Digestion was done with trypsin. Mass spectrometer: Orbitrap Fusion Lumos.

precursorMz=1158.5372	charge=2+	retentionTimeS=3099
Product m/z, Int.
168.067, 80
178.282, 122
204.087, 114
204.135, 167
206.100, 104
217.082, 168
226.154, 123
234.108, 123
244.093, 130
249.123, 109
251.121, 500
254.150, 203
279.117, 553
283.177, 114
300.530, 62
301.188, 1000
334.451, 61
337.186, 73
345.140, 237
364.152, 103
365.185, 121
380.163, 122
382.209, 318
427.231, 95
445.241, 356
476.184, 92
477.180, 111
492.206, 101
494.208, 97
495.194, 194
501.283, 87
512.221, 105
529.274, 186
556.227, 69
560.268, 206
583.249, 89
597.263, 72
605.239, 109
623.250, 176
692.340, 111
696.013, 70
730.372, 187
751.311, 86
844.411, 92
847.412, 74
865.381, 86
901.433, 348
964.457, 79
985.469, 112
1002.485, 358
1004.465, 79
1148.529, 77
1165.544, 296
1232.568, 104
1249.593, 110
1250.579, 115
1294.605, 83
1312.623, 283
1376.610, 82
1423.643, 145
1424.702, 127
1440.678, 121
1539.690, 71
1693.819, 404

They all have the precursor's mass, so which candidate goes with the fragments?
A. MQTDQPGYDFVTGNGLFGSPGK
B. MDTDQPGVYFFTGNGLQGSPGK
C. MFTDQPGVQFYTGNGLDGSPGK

C fits best. Counting the matched b and y ions gives 4 for A, 3 for B and 17 for C.

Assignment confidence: confident, 99%
Fragment matches:
204.135  y2
301.188  y3
445.241  y5
560.268  y6
730.372  y8
844.411  y9
901.433  y10
1002.485  y11
1165.544  y12
1312.623  y13
1440.678  y14
1693.819  y17
847.412  y17²⁺
279.117  b2
380.163  b3
495.194  b4
623.250  b5
283.177  y3-H2O
427.231  y5-H2O
1148.529  y12-NH3
1294.605  y13-H2O
1423.643  y14-NH3
477.180  b4-H2O
605.239  b5-H2O
251.121  a2
217.082  int(TD)
244.093  int(DQ)
249.123  int(FT)
254.150  int(PGV)
345.140  int(TDQ)
364.152  int(FTD)
382.209  int(QPGV)
492.206  int(FTDQ)
529.274  int(PGVQF)
692.340  int(PGVQFY)